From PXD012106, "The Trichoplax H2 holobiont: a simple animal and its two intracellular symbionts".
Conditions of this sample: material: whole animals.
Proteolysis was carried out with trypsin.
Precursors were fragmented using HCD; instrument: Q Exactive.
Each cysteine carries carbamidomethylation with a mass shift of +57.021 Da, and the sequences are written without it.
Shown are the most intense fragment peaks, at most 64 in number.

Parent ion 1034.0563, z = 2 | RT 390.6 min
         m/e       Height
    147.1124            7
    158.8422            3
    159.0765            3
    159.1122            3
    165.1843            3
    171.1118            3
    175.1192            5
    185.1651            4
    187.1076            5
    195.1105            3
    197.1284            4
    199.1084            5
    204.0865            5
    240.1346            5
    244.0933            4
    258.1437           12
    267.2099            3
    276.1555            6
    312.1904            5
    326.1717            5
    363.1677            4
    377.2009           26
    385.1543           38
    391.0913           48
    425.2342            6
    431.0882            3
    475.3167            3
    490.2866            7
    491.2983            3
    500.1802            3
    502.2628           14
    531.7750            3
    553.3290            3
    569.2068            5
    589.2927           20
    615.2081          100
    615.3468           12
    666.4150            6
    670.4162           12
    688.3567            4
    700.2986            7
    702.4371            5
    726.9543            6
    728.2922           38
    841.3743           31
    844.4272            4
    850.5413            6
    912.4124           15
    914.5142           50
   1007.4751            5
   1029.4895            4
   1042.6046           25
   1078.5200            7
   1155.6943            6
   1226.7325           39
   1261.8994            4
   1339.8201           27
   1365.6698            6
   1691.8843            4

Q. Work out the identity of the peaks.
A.
- 147.1124: y1
- 276.1555: y2
- 377.2009: y3
- 490.2866: y4
- 702.4371: y6
- 914.5142: y8
- 1042.6046: y9
- 1155.6943: y10
- 1226.7325: y11
- 1339.8201: y12
- 670.4162: y12 2+
- 726.9543: y13 2+
- 385.1543: b3
- 500.1802: b4
- 615.2081: b5
- 728.2922: b6
- 841.3743: b7
- 912.4124: b8
- 1365.6698: b12
- 258.1437: y2-H2O
- 1007.4751: b9-H2O
- 197.1284: a2
- 700.2986: a6
- 326.1717: internal PDL
- 391.0913: internal CDD

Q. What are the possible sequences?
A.
- [-17.0265]-QICDDIIALKPDLVITEK, secure

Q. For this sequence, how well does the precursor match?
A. A theoretical m/z of 1034.0557 puts the error at +0.5 ppm.

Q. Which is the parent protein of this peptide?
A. T-complex protein 1 subunit gamma (TRIADDRAFT_50033, B3RS97, Trichoplax adhaerens), residues 276 to 293.